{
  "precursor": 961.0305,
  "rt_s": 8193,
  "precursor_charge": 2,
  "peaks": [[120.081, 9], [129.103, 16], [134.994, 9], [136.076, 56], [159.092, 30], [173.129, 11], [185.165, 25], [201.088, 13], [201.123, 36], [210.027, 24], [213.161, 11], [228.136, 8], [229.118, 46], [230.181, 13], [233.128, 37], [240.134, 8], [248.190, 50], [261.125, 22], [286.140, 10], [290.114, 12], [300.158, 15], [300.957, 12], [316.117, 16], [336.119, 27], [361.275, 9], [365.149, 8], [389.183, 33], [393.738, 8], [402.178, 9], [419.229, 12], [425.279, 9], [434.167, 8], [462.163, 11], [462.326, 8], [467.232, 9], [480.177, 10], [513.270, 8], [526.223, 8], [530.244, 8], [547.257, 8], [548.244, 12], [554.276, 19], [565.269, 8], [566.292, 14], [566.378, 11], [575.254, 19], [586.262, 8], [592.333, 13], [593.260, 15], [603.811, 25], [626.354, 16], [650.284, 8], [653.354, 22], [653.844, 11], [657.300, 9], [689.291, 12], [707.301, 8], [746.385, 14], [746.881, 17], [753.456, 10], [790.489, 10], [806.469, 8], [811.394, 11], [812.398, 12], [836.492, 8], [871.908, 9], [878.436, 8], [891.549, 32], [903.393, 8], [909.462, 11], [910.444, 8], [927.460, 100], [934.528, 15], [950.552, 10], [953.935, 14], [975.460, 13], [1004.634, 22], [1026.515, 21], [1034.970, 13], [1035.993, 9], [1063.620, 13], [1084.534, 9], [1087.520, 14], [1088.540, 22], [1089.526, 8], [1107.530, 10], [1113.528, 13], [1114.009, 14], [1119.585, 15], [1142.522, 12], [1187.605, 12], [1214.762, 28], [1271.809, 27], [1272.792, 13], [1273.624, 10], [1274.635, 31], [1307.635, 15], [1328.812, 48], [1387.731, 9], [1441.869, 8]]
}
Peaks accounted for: {"136.076": "Imm-Y", "228.136": "internal-LGG", "230.181": "y2-H2O", "248.190": "y2", "286.140": "internal-GDL", "290.114": "b3-H2O", "336.119": "internal-YGD", "361.275": "y3", "365.149": "b4", "425.279": "internal-PIIT", "462.163": "b5-H2O", "462.326": "y4", "480.177": "b5", "565.269": "a6", "575.254": "b6-H2O", "593.260": "b6", "650.284": "b7", "689.291": "b8-H2O", "707.301": "b8", "790.489": "y7", "891.549": "y8", "1004.634": "y9", "1214.762": "y11", "1271.809": "y12", "1328.812": "y13", "1441.869": "y14"}
Match: GSYGDLGGPIITTQVTIPK[Label:2H(4)] - high
Mods: a SILAC label on K19 | Bonds covered: 11 of 18 | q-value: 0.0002 | Protein match: Heterogeneous nuclear ribonucleoprotein K (HNRNPK, P61978) | Taxon: Homo sapiens | Order not fixed by the main ion series: G1-G4, P9-I10, T13-V15, P18-K19

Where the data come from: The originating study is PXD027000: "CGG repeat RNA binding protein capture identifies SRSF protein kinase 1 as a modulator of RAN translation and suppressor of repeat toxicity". The origin of the sample is Homo sapiens. Conditions of this sample: strain: HEK293T; material: cells; extract: FLAG pull-down of PP7-tagged RNA. Protease for the digest: trypsin. Acquisition: HCD on Orbitrap Fusion.